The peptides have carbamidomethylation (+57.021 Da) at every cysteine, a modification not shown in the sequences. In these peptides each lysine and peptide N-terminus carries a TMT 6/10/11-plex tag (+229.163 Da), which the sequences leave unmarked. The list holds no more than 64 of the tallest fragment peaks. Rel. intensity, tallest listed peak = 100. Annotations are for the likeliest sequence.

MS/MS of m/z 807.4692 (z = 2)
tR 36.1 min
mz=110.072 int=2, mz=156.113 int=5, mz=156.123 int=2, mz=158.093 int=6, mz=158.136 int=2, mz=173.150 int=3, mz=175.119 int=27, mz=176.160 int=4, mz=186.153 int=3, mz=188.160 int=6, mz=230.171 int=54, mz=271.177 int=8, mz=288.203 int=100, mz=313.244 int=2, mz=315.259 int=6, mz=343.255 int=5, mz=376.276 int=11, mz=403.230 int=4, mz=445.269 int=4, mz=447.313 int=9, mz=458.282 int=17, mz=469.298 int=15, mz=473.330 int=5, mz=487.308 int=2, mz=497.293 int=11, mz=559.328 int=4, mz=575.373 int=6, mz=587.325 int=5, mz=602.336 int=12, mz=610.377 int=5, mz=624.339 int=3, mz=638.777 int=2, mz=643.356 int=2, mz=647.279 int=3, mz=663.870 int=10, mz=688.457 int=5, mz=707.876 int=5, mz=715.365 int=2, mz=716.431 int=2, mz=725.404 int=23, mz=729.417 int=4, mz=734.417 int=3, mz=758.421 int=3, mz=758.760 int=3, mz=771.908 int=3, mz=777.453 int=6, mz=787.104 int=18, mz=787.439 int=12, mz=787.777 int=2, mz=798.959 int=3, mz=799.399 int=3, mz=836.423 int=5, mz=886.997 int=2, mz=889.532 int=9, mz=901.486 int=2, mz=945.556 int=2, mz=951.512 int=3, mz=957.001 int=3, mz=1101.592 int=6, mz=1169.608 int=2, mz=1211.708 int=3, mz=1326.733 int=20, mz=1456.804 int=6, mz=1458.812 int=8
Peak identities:
  175.119 y1
  288.203 y2
  403.230 y3
  889.532 y5
  445.269 y5 2+
  559.328 y7 2+
  497.293 b3
  610.377 b4
  725.404 b5
  1211.708 b7
  1326.733 b8
  663.870 b8 2+
  158.093 y1-NH3
  271.177 y2-NH3
  469.298 a3
  798.959 precursor-NH3 2+
  487.308 int(KE)
  602.336 int(DKE)
  230.171 intact tag
Leading candidate: D[Dehydrated]GIIDKEDLR (probable, 85%)
Modifications: dehydration on D1
Calculated mass: 1612.9190 Da
Matched intensity: 60%
Bond coverage: 6 of 9
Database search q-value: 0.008
Neutral mass: 1612.924 Da
Residues the ladder does not order: D1-I3, K6-E7

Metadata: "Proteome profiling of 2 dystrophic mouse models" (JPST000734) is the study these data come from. Organism(s): Mus musculus. Experimental condition: strain: C57BL/6 background; material: tibialis anterior muscle; health: mixed: healthy and Duchenne muscular dystrophy models; multiplexed genotypes: wild type, mdx, mdx52 (3 mice each); fraction: IEF fraction 29. Digestion was done with trypsin. Peptides were fragmented with HCD and the spectra were recorded on Q Exactive.